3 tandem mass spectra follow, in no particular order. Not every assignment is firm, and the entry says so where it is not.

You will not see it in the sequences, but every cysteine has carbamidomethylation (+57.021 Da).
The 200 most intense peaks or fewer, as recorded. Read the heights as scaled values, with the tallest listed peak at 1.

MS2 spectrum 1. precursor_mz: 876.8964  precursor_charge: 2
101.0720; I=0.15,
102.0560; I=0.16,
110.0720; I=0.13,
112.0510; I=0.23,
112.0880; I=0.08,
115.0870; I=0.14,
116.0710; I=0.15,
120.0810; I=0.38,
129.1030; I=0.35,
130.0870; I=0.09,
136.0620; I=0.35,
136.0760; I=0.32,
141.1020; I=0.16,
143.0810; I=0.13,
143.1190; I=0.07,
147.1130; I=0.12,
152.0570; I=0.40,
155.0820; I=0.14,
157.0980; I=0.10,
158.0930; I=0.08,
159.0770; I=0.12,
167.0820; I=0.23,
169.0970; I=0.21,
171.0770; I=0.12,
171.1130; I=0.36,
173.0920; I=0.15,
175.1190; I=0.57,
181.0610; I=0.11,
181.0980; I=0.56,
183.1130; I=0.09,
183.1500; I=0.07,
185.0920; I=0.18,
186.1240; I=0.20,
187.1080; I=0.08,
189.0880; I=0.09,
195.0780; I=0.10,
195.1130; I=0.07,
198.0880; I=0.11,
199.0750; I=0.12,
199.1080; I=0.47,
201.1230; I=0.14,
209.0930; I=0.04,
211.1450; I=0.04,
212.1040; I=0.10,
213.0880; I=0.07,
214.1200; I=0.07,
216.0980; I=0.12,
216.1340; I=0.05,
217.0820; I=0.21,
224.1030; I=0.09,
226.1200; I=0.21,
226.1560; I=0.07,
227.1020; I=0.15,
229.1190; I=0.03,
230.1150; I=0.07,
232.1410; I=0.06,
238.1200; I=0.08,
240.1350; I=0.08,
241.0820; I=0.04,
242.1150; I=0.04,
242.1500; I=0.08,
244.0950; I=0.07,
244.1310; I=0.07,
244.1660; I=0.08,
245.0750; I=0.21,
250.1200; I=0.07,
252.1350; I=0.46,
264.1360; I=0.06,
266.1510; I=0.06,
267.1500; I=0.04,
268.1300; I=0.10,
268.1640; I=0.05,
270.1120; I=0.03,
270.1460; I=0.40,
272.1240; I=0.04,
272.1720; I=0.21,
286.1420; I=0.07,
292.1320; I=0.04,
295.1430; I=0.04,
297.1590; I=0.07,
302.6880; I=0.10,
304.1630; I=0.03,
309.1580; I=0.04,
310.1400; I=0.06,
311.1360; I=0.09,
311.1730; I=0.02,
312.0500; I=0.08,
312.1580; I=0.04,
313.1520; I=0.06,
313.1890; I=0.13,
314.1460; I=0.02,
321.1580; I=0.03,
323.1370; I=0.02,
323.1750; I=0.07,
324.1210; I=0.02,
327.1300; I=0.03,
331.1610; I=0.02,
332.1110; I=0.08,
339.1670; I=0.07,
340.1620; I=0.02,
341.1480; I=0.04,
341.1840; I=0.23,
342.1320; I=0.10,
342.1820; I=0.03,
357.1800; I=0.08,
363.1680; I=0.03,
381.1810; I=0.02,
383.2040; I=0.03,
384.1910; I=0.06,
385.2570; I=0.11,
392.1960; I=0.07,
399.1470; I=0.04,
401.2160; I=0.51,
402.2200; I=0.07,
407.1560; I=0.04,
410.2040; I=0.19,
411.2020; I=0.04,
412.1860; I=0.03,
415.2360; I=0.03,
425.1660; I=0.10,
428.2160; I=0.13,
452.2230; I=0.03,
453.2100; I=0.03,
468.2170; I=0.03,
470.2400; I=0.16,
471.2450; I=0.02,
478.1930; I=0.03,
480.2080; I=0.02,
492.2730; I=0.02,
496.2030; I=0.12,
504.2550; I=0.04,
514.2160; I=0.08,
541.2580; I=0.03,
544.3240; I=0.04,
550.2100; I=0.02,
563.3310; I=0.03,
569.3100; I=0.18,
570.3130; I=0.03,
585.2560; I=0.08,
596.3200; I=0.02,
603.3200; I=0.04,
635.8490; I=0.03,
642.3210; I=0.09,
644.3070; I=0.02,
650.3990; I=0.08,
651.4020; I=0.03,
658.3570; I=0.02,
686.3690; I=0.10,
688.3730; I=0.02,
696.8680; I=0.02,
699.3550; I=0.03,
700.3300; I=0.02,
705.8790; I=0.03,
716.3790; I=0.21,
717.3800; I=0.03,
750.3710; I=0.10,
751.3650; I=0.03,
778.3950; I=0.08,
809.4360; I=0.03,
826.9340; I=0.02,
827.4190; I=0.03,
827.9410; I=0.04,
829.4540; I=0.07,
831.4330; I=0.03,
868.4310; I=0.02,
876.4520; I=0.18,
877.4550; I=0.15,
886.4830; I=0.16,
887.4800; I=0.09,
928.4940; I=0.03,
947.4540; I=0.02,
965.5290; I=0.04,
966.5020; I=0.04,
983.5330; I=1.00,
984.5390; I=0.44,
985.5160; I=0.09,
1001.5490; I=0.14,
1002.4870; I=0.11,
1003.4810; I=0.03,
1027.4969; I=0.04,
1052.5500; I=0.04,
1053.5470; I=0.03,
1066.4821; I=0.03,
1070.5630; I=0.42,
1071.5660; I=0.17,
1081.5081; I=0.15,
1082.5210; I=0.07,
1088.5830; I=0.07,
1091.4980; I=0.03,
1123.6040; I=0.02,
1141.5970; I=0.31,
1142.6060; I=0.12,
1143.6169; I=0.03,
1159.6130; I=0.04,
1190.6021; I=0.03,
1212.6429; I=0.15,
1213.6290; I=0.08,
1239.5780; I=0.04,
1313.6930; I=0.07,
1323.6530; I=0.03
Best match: DEPTAASPGLFVS[Phospho]PER
P(correct): 0.99
Mods: phosphorylation on S13 | Intensity explained: 41% | Cleavages seen: 8 of 15 | From protein: MRC1 (mrc1, Q1K719) | Location: 132-147 | Residues whose order the peaks leave open: D1-E2, T4-A5, P8-S13
Fragment matches: 102.0560 = imm(E), 112.0880 = imm(R-NH3), 120.0810 = imm(F), 158.0930 = y1-NH3, 175.1190 = y1, 212.1040 = int(AAS-H2O), 217.0820 = a2, 224.1030 = int(SPG-H2O), 226.1200 = int(TAA-H2O), 230.1150 = int(AAS), 242.1150 = int(SPG), 244.1310 = int(TAA), 245.0750 = b2, 252.1350 = int(PTA-H2O), 268.1640 = int(PGL), 270.1460 = int(PTA), 304.1630 = y2, 313.1520 = int(ASPG), 324.1210 = b3-H2O, 331.1610 = int(TAAS), 341.1840 = int(PTAA), 342.1320 = b3, 383.2040 = y3-H2O, 384.1910 = y3-NH3, 401.2160 = y3, 402.2200 = y3 isotope, 415.2360 = int(PGLF), 425.1660 = b4-H2O, 428.2160 = int(PTAAS), 470.2400 = y4-H3PO4, 471.2450 = y4-H3PO4 isotope, 492.2730 = y9-H3PO4++, 496.2030 = b5-H2O, 514.2160 = b5, 541.2580 = y9++, 550.2100 = y4-H2O, 569.3100 = y5-H3PO4, 570.3130 = y5-H3PO4 isotope, 585.2560 = b6, 705.8790 = y14-H3PO4++, 716.3790 = y6-H3PO4, 717.3800 = y6-H3PO4 isotope, 829.4540 = y7-H3PO4, 886.4830 = y8-H3PO4, 887.4800 = y8-H3PO4 isotope, 983.5330 = y9-H3PO4, 984.5390 = y9-H3PO4 isotope, 1070.5630 = y10-H3PO4, 1071.5660 = y10-H3PO4 isotope, 1081.5081 = y9, 1082.5210 = y9 isotope, 1141.5970 = y11-H3PO4, 1142.6060 = y11-H3PO4 isotope, 1143.6169 = y11-H3PO4 2nd isotope, 1212.6429 = y12-H3PO4, 1239.5780 = y11, 1313.6930 = y13-H3PO4

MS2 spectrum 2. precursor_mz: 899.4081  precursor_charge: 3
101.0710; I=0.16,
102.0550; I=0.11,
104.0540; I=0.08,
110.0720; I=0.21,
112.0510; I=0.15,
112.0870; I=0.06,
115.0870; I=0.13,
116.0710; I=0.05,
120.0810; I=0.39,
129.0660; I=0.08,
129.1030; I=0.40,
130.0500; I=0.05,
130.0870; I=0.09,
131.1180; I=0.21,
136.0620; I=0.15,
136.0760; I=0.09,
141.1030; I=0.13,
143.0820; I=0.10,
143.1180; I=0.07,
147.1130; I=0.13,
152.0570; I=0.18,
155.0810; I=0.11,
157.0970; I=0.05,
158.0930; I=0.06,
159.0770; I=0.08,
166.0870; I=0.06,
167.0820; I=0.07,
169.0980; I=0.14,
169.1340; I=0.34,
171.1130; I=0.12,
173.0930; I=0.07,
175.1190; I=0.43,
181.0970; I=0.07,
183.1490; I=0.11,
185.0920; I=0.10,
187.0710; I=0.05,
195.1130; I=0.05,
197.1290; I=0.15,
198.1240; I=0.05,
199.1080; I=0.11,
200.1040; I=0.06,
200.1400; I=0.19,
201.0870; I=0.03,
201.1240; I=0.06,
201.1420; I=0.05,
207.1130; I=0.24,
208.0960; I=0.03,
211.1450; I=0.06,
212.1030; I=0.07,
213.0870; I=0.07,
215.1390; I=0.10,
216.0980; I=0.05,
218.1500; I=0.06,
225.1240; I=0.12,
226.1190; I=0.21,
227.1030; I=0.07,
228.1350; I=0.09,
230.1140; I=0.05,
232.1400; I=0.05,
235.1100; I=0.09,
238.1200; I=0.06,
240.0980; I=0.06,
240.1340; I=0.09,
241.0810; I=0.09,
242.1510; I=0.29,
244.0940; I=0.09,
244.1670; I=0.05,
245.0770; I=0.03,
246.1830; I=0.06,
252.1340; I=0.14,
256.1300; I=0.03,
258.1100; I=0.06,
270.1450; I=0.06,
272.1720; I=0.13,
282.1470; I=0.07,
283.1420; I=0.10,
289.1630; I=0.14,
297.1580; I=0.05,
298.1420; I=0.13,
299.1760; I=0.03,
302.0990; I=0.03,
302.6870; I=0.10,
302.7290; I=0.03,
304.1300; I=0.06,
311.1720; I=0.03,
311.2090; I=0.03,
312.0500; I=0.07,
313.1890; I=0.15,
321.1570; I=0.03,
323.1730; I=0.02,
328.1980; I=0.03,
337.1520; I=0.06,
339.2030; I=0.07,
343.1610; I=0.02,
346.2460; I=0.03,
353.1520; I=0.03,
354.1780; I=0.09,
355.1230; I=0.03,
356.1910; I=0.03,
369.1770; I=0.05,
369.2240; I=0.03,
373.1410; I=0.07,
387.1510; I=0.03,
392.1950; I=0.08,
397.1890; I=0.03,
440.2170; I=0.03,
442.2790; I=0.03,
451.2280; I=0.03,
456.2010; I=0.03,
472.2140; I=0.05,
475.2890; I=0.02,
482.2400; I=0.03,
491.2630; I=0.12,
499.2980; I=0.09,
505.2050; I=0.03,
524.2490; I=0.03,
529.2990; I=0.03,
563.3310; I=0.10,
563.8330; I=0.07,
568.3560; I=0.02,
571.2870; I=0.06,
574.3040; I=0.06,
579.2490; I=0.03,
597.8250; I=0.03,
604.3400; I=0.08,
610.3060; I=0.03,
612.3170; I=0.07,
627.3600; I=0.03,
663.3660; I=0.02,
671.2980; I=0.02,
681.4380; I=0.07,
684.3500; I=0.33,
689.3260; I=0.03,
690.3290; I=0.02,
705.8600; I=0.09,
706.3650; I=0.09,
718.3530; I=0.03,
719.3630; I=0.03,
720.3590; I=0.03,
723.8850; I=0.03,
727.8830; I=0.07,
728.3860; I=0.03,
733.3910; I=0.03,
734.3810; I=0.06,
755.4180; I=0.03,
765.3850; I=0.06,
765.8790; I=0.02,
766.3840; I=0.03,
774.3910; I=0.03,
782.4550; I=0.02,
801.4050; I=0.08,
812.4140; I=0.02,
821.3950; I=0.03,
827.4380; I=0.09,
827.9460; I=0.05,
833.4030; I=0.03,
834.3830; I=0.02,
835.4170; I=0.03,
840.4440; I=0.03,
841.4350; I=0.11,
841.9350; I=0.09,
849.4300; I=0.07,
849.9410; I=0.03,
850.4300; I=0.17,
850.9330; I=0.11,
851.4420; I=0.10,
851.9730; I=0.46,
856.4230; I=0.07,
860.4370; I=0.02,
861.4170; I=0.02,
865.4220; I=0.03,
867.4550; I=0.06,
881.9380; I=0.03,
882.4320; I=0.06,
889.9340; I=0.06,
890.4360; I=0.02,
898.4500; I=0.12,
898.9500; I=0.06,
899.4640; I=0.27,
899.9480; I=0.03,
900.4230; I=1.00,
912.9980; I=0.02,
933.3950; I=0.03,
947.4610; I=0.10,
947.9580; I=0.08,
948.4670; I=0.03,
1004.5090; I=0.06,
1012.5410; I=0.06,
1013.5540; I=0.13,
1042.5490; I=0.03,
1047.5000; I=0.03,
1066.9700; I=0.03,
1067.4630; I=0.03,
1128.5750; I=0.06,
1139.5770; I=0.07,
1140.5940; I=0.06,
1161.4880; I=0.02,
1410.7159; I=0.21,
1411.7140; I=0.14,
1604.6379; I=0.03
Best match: SFS[Phospho]NSSIMSQHPGQSGQTQQGPGLR
P(correct): 0.30
Other candidates: SFSNSS[Phospho]IMSQHPGQSGQTQQGPGLR (confidence 0.25); SFSNS[Phospho]SIMSQHPGQSGQTQQGPGLR (confidence 0.20); S[Phospho]FSNSSIMSQHPGQSGQTQQGPGLR (confidence 0.10)
Localization is not certain.
From protein: DUF4045 domain-containing protein (NCU00219, Q7RXK8) | Location: 1783-1807
Fragment matches (first sequence): 101.0710 = imm(Q), 104.0540 = imm(M), 110.0720 = imm(H), 112.0870 = imm(R-NH3), 120.0810 = imm(F), 158.0930 = y1-NH3, 175.1190 = y1, 207.1130 = a2, 235.1100 = b2, 304.1300 = b3-H3PO4, 328.1980 = y3-NH3, 442.2790 = y4, 499.2980 = y5, 505.2050 = b5-H3PO4, 627.3600 = y6, 705.8600 = y14++, 706.3650 = y14++ isotope, 755.4180 = y7, 765.3850 = y15-H2O++, 774.3910 = y15++, 881.9380 = y17++, 882.4320 = y17++ isotope, 947.4610 = y18++, 947.9580 = y18++ isotope, 948.4670 = y18++ 2nd isotope, 1047.5000 = y20++, 1128.5750 = y11, 1410.7159 = y14, 1411.7140 = y14 isotope

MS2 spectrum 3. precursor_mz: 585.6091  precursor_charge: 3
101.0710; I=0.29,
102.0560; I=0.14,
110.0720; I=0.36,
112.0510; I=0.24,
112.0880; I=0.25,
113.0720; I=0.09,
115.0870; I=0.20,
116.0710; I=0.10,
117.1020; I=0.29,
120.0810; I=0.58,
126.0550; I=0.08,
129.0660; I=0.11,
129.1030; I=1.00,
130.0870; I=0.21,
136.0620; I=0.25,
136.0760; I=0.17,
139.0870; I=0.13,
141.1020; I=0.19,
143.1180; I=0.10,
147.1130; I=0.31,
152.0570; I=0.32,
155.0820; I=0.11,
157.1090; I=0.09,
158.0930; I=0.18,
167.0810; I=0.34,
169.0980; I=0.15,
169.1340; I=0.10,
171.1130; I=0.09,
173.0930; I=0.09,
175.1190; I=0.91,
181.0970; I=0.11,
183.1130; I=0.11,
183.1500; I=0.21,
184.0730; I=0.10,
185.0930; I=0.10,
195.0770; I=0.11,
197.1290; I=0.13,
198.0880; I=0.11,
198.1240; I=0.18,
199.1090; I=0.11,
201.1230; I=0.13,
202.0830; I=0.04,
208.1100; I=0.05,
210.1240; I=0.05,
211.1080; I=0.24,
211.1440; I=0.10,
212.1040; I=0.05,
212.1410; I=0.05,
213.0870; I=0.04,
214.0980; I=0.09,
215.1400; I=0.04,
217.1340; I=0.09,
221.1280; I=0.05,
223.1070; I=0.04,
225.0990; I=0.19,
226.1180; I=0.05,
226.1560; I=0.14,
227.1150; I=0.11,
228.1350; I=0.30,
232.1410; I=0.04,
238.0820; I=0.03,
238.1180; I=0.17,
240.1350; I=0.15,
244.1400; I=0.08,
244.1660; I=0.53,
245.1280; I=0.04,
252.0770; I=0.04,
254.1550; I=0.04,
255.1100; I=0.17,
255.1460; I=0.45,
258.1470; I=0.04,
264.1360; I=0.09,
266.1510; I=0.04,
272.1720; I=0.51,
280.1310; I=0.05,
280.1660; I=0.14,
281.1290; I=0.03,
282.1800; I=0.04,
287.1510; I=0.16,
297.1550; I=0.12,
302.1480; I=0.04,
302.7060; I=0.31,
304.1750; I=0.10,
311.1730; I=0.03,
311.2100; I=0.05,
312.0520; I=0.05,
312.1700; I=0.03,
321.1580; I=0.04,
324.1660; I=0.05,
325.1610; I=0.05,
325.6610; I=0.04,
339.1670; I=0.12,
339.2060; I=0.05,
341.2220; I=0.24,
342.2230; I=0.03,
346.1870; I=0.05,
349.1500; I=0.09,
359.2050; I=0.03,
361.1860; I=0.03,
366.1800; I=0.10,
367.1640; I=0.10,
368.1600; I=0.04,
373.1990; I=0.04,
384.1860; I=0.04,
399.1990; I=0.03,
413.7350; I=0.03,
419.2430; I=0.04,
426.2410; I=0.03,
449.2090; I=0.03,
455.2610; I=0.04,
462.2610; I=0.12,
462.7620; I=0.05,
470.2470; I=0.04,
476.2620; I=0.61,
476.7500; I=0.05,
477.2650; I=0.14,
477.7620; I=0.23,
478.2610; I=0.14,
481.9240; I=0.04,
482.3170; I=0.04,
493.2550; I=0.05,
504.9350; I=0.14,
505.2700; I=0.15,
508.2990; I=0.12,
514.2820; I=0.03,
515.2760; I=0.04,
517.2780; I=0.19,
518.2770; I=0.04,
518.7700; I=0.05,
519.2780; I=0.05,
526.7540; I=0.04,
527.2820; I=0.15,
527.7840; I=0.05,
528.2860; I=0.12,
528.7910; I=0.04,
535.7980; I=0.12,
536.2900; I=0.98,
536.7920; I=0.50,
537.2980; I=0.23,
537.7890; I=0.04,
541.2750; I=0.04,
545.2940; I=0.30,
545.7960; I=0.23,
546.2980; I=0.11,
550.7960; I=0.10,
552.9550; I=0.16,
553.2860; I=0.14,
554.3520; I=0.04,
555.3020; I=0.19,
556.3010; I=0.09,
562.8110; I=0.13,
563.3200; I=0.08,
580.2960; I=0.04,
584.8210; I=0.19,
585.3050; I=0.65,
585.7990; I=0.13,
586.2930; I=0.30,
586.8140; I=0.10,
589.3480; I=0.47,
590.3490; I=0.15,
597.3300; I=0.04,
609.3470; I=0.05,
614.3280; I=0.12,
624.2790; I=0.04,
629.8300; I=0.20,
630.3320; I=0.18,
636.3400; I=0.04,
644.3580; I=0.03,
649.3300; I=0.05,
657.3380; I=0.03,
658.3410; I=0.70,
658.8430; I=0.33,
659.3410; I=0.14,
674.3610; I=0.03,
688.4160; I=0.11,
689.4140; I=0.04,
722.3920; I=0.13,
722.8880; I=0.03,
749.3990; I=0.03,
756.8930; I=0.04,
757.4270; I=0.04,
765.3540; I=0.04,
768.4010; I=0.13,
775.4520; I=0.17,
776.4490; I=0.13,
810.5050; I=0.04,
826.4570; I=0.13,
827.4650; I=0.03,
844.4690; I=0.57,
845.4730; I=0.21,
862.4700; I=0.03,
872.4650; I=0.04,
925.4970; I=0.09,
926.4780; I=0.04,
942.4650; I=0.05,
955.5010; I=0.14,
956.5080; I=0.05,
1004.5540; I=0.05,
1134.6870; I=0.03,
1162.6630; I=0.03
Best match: S[Phospho]GSKGSAAATSRPTSPGR
P(correct): 0.55
Other candidates: SGS[Phospho]KGSAAATSRPTSPGR (confidence 0.35)
Localization is not certain.
From protein: Glycogenin (gnn, V5ILS6) | Location: 464-481
Fragment matches (first sequence): 112.0880 = imm(R-NH3), 157.1090 = y1-H2O, 158.0930 = y1-NH3, 175.1190 = y1, 232.1410 = y2, 312.1700 = y3-NH3, 399.1990 = b5-H3PO4, 515.2760 = y10++, 517.2780 = y5, 518.2770 = y5 isotope, 550.7960 = y11++, 552.9550 = prec-H3PO4+++, 553.2860 = prec-H3PO4+++ isotope, 614.3280 = y6, 629.8300 = y13++, 630.3320 = y13++ isotope, 649.3300 = y14-H2O++, 658.3410 = y14++, 658.8430 = y14++ isotope, 659.3410 = y14++ 2nd isotope, 722.3920 = y15++, 722.8880 = y15++ isotope, 756.8930 = y16-H2O++

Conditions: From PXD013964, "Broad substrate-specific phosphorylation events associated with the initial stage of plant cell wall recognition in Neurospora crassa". This sample is of Neurospora crassa origin. The enzyme used for digestion was trypsin. The data come from Q Exactive.